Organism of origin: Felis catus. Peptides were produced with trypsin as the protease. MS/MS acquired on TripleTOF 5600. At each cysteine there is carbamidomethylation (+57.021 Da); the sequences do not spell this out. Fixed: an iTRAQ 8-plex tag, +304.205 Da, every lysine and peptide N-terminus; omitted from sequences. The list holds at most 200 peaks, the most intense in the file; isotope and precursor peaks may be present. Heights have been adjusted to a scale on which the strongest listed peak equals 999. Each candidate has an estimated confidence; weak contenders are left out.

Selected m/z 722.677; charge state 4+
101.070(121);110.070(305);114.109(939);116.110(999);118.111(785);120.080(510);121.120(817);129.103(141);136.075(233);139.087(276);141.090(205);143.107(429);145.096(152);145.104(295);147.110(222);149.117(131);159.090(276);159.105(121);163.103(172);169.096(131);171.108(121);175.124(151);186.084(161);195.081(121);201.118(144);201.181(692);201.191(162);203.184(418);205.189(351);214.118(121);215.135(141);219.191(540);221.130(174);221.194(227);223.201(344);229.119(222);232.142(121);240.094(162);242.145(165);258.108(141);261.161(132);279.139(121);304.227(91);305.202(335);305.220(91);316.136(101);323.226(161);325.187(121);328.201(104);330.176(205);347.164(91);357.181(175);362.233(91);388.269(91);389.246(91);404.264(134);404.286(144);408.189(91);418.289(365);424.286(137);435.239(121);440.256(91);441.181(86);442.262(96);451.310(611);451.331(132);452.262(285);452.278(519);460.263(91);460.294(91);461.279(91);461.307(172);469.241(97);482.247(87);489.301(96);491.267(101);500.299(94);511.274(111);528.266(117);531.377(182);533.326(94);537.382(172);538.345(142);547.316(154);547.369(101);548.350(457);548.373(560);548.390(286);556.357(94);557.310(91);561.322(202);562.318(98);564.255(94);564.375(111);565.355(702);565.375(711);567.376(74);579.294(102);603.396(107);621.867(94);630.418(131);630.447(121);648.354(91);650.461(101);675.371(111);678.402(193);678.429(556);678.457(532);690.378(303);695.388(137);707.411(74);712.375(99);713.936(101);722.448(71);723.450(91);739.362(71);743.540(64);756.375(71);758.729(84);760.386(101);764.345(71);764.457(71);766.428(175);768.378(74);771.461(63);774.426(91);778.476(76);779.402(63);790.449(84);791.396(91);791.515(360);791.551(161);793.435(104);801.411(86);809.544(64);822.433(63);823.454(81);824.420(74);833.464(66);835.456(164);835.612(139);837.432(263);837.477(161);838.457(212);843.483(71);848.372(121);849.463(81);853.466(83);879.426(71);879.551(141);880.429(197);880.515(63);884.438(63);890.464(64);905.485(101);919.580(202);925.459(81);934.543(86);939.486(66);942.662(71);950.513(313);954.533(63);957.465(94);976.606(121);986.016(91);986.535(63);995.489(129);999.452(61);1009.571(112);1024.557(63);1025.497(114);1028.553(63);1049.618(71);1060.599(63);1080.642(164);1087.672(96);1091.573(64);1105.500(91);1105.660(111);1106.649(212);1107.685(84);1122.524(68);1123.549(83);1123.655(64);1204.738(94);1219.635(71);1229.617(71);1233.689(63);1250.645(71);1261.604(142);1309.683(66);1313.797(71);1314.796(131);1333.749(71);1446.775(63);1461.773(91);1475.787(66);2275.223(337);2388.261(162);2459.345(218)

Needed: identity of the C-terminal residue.
K (lysine).

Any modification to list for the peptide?
No reportable modification.

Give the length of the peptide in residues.
Peptide length = 17 residues.

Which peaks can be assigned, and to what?
y(1) at 451.310 | y(2) at 548.373 | y(4)++ at 556.357 | y(5)++ at 621.867 | y(6) at 1313.797 | y(7)++ at 713.936 | b(1) at 452.278 | b(2) at 565.375 | b(3) at 678.457 | b(5) at 919.580 | b(6) at 976.606 | b(7) at 1105.660 | b(8) at 1204.738 | b(9) at 1333.749 | a(1) at 424.286 | a(3) at 650.461 | Q immonium at 101.070 | reporter at 114.109 | reporter at 116.110 | reporter at 118.111 | reporter at 121.120

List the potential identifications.
1. FLILQGEVEQIAMMKPK | confident

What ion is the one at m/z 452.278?
The m/z 452.278 peak is b(1), meaning the first residue (F), charge 1+.